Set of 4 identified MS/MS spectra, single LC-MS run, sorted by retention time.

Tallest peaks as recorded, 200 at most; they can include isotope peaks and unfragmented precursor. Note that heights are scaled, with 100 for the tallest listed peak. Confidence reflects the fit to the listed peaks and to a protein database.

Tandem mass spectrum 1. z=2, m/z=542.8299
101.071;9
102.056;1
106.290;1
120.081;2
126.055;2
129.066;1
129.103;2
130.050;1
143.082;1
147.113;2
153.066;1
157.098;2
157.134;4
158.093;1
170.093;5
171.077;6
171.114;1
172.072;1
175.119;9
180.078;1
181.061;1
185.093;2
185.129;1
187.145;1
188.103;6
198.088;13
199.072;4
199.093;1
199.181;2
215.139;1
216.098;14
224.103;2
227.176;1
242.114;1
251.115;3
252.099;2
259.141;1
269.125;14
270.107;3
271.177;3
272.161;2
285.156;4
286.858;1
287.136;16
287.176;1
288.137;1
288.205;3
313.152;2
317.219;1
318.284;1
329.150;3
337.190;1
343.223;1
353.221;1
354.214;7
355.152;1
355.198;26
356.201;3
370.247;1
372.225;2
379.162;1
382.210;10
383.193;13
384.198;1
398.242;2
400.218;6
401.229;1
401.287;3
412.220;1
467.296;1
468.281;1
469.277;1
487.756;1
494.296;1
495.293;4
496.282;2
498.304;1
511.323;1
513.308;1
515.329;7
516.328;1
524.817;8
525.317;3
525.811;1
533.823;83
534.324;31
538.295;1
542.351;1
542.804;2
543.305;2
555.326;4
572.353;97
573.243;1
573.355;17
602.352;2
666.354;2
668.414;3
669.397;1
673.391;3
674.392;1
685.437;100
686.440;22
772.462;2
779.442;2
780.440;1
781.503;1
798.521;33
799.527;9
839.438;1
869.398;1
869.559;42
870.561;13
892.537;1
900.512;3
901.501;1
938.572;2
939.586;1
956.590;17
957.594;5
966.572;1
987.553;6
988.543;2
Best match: QSAIIGNILR (0.99)
Mods: none | Chemical formula: C47H85N15O14
What each peak is: y6 685.437 | y5 572.353 | p-H2O^2 533.823 | y8 869.559 | y7 798.521 | p-H2O^2+i 534.324 | y6+i 686.440 | y9 956.590 | y5+i 573.355 | b3 287.136 | b2 216.098 | b3-H2O 269.125 | b2-H2O 198.088 | y8+i 870.561 | b4-NH3 383.193 | b4-H2O 382.210 | a1 101.071 | y1 175.119 | y7+i 799.527 | y4 515.329 | a2 188.103 | b4 400.218 | y9+i 957.594 | int. AI-CO 157.134 | int. IGN 285.156 | b2-NH3 199.072 | b5-H2O 495.293 | y5-NH3 555.326 | y2 288.205 | y6-NH3 668.414 | b3-NH3 270.107 | y3 401.287 | y2-NH3 271.177 | int. II-CO 199.181 | int. IIGN 398.242 | y9-H2O 938.572 | a4 372.225 | b8-H2O 779.442 | b5-NH3 496.282 | b7-H2O 666.354 | int. SAI 272.161 | int. AI 185.129 | int. II 227.176 | y6^2 343.223 | y4-NH3 498.304 | b4-NH3+i 384.198 | b8-H2O+i 780.440 | y4+i 516.328 | a3 259.141 | b2-H2O+i 199.093 | y1-NH3 158.093 | int. IG 171.114 | b3+i 288.137 | b5 513.308 | int. GN 172.072

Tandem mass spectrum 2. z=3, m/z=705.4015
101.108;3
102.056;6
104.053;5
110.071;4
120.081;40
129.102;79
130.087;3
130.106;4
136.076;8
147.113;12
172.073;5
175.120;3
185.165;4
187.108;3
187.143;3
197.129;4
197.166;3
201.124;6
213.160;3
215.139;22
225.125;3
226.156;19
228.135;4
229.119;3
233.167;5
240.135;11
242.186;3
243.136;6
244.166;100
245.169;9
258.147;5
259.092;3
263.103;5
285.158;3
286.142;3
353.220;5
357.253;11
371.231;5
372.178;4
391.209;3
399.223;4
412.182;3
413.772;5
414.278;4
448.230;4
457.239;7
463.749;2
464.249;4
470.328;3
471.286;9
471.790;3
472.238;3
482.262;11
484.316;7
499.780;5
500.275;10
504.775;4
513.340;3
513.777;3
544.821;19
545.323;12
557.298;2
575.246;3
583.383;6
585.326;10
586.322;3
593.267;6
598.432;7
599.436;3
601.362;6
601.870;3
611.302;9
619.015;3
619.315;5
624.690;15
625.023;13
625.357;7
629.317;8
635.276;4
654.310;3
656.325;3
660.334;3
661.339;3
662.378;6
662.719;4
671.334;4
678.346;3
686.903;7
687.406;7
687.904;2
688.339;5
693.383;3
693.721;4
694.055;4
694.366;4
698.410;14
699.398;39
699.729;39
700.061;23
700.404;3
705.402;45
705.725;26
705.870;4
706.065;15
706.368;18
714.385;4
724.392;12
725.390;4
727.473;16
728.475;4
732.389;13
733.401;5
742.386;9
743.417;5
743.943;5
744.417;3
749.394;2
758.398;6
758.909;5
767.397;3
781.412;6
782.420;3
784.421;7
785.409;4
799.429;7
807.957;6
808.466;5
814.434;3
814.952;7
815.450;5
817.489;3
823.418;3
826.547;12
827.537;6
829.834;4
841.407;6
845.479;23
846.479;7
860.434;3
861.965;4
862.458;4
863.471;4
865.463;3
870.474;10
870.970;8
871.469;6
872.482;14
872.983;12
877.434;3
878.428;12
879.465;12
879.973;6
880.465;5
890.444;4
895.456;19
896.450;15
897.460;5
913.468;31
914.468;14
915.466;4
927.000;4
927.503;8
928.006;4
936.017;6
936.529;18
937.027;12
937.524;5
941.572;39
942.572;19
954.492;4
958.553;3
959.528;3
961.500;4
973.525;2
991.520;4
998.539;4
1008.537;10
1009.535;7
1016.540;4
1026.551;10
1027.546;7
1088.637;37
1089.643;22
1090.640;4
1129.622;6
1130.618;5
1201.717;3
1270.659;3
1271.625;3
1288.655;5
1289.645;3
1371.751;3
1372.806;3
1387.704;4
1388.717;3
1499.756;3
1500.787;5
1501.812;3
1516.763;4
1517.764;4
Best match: ELKEELGNIFDVEKIIPK (0.99)
Mods: none | Chemical formula: C97H160N22O30
What each peak is: y2 244.166 | y1-H2O 129.102 | p^3 705.402 | imm. F 120.081 | p-H2O^3+i 699.729 | y8 941.572 | p-H2O^3 699.398 | y9 1088.637 | b8 913.468 | p-H2O^3+2i 700.061 | y9+i 1089.643 | a2 215.139 | b8-H2O 895.456 | y9^2 544.821 | y8+i 942.572 | y2-H2O 226.156 | y16^2 936.529 | y6 727.473 | y16^3 624.690 | b8+i 914.468 | y15^2 872.482 | y16^3+i 625.023 | y7 826.547 | b15^2 879.465 | b6-H2O 724.392 | y9^2+i 545.323 | y16^2+i 937.027 | y1 147.113 | y15^2+i 872.983 | int. KE-H2O 240.135 | y3 357.253 | b4-H2O 482.262 | b9-H2O 1008.537 | b4 500.275 | b9 1026.551 | b15-H2O^2 870.474 | y8^2 471.286 | b5-H2O 611.302 | b6 742.386 | y2+i 245.169 | b16-NH3^2 927.503 | b15-H2O^2+i 870.970 | b5 629.317 | y5 598.432 | y12^2 686.903 | b7 799.429 | y16^3+2i 625.357 | b9-H2O+i 1009.535 | int. EKII 484.316 | y12^2+i 687.406 | b8^2 457.239 | b9+i 1027.546 | a1 102.056 | b2 243.136 | b7-H2O 781.412 | y14^2 807.957 | b15^2+i 879.973 | int. VE-CO 201.124 | b16^2 936.017 | y10^2 601.362 | b15-H2O^2+2i 871.469 | b3 371.231 | y7^2 413.772 | b3-H2O 353.220 | y16^2+2i 937.524 | b11 1288.655 | int. KE 258.147 | int. FD 263.103 | int. GN 172.073 | y15-H2O^2 863.471 | b6-H2O+i 725.390 | y1-H2O+i 130.106 | y6+i 728.475 | b13 1516.763 | b12^2 694.366 | b8-H2O^2 448.230 | int. NI 228.135 | y7^2+i 414.278 | y9+2i 1090.640 | b16-NH3^2+i 928.006 | b16-H2O^2 927.000 | b13+i 1517.764 | b12 1387.704 | b8+2i 915.466 | int. EEL 372.178 | b9-H2O^2 504.775 | b11-H2O 1270.659 | b9^2 513.777 | int. EE 259.092 | b13-NH3 1499.756 | y10 1201.717 | y4 470.328 | int. LGN 285.158 | b11-NH3 1271.625 | b7-H2O+i 782.420 | y10^2+i 601.870 | b7-H2O^2 391.209 | int. LK 242.186 | y8^2+i 471.790 | y12 1372.806 | y5+i 599.436 | b12+i 1388.717 | b2-H2O 225.125 | y1-NH3 130.087 | int. VE 229.119 | imm. K 101.108 | b14-NH3^2 814.434 | y12^2+2i 687.904

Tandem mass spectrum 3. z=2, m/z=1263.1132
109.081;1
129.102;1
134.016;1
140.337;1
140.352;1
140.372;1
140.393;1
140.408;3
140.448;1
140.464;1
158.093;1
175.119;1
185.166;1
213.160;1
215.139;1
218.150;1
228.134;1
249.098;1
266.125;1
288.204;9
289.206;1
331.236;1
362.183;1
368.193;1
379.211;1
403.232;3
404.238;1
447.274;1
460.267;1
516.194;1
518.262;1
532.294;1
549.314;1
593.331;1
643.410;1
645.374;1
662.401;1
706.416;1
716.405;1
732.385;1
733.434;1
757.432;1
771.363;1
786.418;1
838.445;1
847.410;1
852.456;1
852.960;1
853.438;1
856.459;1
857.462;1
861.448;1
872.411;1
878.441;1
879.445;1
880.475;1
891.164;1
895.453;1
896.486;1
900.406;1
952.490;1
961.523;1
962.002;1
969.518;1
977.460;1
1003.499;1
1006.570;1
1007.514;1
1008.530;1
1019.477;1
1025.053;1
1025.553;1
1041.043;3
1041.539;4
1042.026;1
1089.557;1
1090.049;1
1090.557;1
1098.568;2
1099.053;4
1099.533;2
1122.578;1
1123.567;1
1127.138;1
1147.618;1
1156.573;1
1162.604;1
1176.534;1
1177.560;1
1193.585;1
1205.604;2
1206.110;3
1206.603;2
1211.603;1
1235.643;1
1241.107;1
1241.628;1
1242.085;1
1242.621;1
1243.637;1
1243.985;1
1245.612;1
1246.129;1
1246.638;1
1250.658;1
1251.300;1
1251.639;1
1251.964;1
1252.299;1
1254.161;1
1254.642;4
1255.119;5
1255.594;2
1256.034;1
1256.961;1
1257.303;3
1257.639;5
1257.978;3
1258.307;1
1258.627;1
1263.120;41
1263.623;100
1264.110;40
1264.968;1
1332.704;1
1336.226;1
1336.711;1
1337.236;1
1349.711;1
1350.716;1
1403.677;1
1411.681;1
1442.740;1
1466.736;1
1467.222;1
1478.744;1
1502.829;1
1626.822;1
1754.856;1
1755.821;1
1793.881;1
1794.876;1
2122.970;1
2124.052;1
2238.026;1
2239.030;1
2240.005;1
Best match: DVDDAVREFENINLYTIDDLR (0.99)
Mods: none | Chemical formula: C109H169N29O40
What each peak is: p^2+i 1263.623 | p^2 1263.120 | y2 288.204 | y17^2+i 1041.539 | y17^2 1041.043 | y20^2+i 1206.110 | y3 403.232 | y18^2 1098.568 | y20^2+2i 1206.603 | y20^2 1205.604 | y1 175.119 | b19+i 2239.030 | y2+i 289.206 | b19 2238.026 | b10 1176.534 | y11 1349.711 | y6 732.385 | y18-H2O^2+2i 1090.557 | y3+i 404.238 | y11+i 1350.716 | b18 2122.970 | b5 516.194 | y14 1754.856 | y8 1008.530 | b7 771.363 | y18-H2O^2 1089.557 | y9 1122.578 | y4 518.262 | y7 895.453 | y10 1235.643 | y12 1478.744 | y18-H2O^2+i 1090.049 | y11-NH3 1332.704 | a8 872.411 | b8 900.406 | y7-NH3 878.441 | y1-NH3 158.093 | y7-NH3+i 879.445

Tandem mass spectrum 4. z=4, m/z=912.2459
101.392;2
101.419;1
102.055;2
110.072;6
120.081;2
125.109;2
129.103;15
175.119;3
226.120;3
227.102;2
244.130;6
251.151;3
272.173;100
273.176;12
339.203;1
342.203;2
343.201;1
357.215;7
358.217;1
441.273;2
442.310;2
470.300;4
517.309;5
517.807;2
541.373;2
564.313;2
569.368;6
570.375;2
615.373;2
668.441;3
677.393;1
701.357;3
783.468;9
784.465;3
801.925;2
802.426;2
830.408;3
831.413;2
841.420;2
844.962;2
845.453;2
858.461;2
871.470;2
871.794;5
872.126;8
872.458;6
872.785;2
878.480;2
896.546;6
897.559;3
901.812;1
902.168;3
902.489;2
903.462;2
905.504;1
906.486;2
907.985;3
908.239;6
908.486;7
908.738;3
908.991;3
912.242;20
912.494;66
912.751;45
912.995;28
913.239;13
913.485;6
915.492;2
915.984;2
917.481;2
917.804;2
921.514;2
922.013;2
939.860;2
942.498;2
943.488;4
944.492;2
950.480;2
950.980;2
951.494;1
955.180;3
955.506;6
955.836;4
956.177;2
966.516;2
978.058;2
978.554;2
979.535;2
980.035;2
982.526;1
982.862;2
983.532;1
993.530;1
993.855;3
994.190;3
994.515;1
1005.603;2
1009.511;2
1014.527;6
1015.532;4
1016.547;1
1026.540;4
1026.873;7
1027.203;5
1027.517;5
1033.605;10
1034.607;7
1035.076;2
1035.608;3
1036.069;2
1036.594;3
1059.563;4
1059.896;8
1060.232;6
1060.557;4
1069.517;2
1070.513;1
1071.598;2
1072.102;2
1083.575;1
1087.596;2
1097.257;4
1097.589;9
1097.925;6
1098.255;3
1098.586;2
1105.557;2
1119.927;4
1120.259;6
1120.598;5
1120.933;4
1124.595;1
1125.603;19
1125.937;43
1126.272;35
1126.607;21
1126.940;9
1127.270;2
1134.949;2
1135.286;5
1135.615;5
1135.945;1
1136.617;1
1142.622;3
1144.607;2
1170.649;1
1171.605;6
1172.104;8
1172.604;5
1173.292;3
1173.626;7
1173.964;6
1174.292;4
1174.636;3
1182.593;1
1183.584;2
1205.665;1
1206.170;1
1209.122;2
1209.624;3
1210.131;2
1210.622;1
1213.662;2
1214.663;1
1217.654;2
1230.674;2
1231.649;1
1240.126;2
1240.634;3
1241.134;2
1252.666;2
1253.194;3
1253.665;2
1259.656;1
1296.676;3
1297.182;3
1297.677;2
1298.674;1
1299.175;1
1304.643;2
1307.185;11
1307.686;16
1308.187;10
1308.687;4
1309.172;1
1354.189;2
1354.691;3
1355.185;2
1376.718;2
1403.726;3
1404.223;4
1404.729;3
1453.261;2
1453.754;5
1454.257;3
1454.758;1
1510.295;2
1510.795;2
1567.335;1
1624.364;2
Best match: KDILVVDLHPVEDEINKLAQYAKALENSLDPR (0.99)
Mods: none | Chemical formula: C162H265N43O52
What each peak is: y2 272.173 | p^4+i 912.494 | p^4+2i 912.751 | b30^3+i 1125.937 | b30^3+2i 1126.272 | p^4+3i 912.995 | b30^3+3i 1126.607 | p^4 912.242 | b30^3 1125.603 | y23^2+i 1307.686 | y2+i 273.176 | y23^2 1307.185 | b9 1033.605 | y23^2+2i 1308.187 | y29^3+i 1097.589 | b7 783.468 | y23^3+i 872.126 | y28^3+i 1059.896 | y27^3+i 1026.873 | y31^3+i 1173.626 | b9+i 1034.607 | b3 357.215 | p-NH3^4+2i 908.486 | b5 569.368 | y9 1014.527 | y29^3+2i 1097.925 | imm. H 110.072 | p-NH3^4+i 908.239 | b8 896.546 | y25^3+i 955.506 | y31^3+2i 1173.964 | y28^3+2i 1060.232 | b2 244.130 | y23^3+2i 872.458 | b9^2 517.309 | y30^3+2i 1135.615 | y23^3 871.794 | y30^3+i 1135.286 | y27^3+2i 1027.203 | y8 943.488 | b4 470.300 | y28^3 1059.563 | y9+i 1015.532 | y27^3 1026.540 | y25^3+2i 955.836 | y23^2+3i 1308.687 | y29^3 1097.257 | y31^3+3i 1174.292 | b9+2i 1035.608 | y7 830.408 | p-NH3^4 907.985 | y25^3 955.180 | b7+i 784.465 | b6 668.441 | int. LH 251.151 | b2-H2O 226.120 | y6 701.357 | p-NH3^4+3i 908.738 | y10 1142.622 | y21^2+i 1209.624 | y29^3+3i 1098.255 | y31^3 1173.292 | y1 175.119 | y21^2 1209.122 | y8+i 944.492 | b18^2 1036.069 | y11 1213.662 | b15^2 858.461 | b9^2+i 517.807 | b22^2 1252.666 | y20^2 1144.607 | b19^2 1071.598 | y24^3 917.481 | int. DILV 441.273 | y15^2 844.962 | b14^2 801.925 | y12 1376.718 | b2-NH3 227.102 | y25^3+3i 956.177 | y23^3+3i 872.785 | a5 541.373 | b5+i 570.375 | b16-H2O^2 906.486 | b16^2 915.492 | b14^2+i 802.426 | b11^2 615.373 | y30^3 1134.949 | imm. E 102.055 | y7+i 831.413 | y21^2+2i 1210.131 | b19^2+i 1072.102 | int. DIL 342.203 | b17^2 979.535 | b17^2+i 980.035 | b3+i 358.217 | y30^3+3i 1135.945 | b3-H2O 339.203 | y11+i 1214.663

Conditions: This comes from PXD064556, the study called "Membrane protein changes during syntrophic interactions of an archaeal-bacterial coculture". The study covers Nitratidesulfovibrio vulgaris str. Hildenborough and Methanococcus maripaludis S2. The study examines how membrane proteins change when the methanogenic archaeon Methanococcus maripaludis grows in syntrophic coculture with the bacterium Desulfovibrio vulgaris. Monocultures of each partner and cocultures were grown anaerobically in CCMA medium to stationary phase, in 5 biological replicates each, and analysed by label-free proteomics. enzyme=trypsin. Note that the data were acquired on Orbitrap Exploris 480 with HCD fragmentation.